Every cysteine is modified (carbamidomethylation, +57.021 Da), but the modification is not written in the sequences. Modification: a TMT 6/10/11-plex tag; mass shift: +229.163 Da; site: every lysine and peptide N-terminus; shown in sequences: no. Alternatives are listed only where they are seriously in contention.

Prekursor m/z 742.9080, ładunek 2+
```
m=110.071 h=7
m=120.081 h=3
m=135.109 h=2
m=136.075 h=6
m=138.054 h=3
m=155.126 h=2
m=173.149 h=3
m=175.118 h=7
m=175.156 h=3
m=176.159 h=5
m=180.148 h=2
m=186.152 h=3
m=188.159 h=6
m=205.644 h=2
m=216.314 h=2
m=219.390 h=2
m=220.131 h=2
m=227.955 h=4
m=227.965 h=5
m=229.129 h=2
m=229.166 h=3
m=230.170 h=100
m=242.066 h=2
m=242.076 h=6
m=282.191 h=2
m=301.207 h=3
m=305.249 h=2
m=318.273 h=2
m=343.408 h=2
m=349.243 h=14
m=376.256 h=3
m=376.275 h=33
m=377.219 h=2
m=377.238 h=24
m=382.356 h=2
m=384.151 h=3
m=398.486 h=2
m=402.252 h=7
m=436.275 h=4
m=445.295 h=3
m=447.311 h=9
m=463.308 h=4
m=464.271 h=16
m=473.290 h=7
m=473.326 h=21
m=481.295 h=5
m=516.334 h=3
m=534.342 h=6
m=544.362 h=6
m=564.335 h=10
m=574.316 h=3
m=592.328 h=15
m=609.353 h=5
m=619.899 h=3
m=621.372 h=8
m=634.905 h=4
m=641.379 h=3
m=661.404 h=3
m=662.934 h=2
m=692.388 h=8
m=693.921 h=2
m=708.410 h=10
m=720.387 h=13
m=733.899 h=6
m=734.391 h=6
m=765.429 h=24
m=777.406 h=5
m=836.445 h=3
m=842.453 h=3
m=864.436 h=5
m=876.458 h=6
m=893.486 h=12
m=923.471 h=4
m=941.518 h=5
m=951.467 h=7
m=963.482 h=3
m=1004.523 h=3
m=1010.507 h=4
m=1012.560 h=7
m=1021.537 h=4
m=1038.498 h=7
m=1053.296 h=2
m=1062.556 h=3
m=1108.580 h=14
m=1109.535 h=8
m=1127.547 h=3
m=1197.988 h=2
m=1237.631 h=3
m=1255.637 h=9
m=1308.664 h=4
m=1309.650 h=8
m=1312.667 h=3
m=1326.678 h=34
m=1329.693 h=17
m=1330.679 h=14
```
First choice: FSQQGSSSAK [99%]
Modifications: only the fixed ones | Chemical formula: C58[13C]8H107N15[15N]2O21 | Mass error: -1.5 ppm | Cleavages seen: 9 of 9 | Order not shown by the fragments: none
Peak labels: {"y1": 376.28, "y2": 447.31, "y3": 534.34, "y4": 621.37, "y5": 708.41, "y6": 765.43, "y7": 893.49, "y8": 1021.54, "y9": 1108.58, "b1": 377.24, "b2": 464.27, "b3": 592.33, "b4": 720.39, "b5": 777.41, "b6": 864.44, "b7": 951.47, "b8": 1038.50, "b9": 1109.54, "y3-18": 516.33, "y7-17": 876.46, "y8-17": 1004.52, "b3-18": 574.32, "a1": 349.24, "a2": 436.28, "a3": 564.34, "a4": 692.39, "a6": 836.45, "a7": 923.47, "a8": 1010.51, "p-18^2": 733.90, "p-17^2": 734.39, "immonium F": 120.08, "cleaved tag": 230.17}

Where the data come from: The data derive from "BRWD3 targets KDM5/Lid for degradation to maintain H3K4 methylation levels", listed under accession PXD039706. Origin (species): Drosophila melanogaster. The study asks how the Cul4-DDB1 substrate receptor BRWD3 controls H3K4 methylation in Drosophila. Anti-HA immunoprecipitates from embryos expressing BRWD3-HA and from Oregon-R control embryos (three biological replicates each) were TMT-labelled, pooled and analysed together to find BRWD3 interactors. The sample: material: embryos; time: 18-24 h after egg laying; extract: anti-HA immunoprecipitation; mixed conditions: BRWD3-HA IP and Oregon-R control IP, 3 replicates each. Peptides were produced with trypsin as the protease. Setup: Orbitrap Fusion, HCD.